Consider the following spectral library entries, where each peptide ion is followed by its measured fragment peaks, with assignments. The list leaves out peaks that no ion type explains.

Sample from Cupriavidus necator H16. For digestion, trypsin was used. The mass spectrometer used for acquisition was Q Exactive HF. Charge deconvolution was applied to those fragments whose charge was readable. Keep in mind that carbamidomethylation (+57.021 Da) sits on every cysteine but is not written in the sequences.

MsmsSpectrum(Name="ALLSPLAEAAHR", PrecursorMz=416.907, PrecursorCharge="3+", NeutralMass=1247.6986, x=[110.07,157.10,157.13,158.09,173.13,175.12,183.15,185.09,185.13,201.12,211.14,282.18,298.17,383.22,454.25,583.30,654.33,767.42], intensity=[12,11,100,75,15,33,42,8,43,17,19,11,8,11,22,16,54,14], label=["Imm-H","SP-CO internal","a2","y1-NH3","LS-CO internal","y1","PL-CO internal","SP internal","b2","LS internal","PL internal","PLA internal","LSP internal","y3","y4","y5","y6","y7"])
P(correct): 99%

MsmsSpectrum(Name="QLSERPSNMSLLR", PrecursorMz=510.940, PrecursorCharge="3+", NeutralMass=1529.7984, x=[101.07,102.06,104.05,112.09,158.09,173.13,175.12,189.09,201.12,214.16,217.08,224.14,225.12,271.18,288.20,373.18,401.29,488.32,597.30,619.36,645.33,895.43,917.48], intensity=[33,8,41,26,22,11,100,11,12,50,14,18,19,19,23,14,27,74,13,17,9,20,23], label=["a1","Imm-E","Imm-M","Imm-R-NH3","y1-NH3","LS-CO internal","y1","SE-CO internal","LS internal","a2","SE internal","b2-H2O","b2-NH3","y2-NH3","y2","SER internal","y3","y4","b5-NH3","y5","y11++","b8-NH3","y8"])
P(correct): 99%

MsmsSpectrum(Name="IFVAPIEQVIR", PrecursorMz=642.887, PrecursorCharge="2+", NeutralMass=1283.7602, x=[120.08,141.10,143.12,169.10,171.11,175.12,183.15,211.14,219.15,233.16,247.14,261.16,318.18,340.19,360.23,468.25,515.33,757.46,854.51,925.55,1024.62], intensity=[77,4,7,3,4,14,14,5,8,68,11,100,3,3,15,3,8,4,66,33,17], label=["Imm-F","AP-CO internal","VA-CO internal","AP internal","VA internal","y1","PI-CO internal","PI internal","FV-CO internal","a2","FV internal","b2","FVA internal","PIE internal","b3","PIEQ internal","y4","y6","y7","y8","y9"])
P(correct): 99%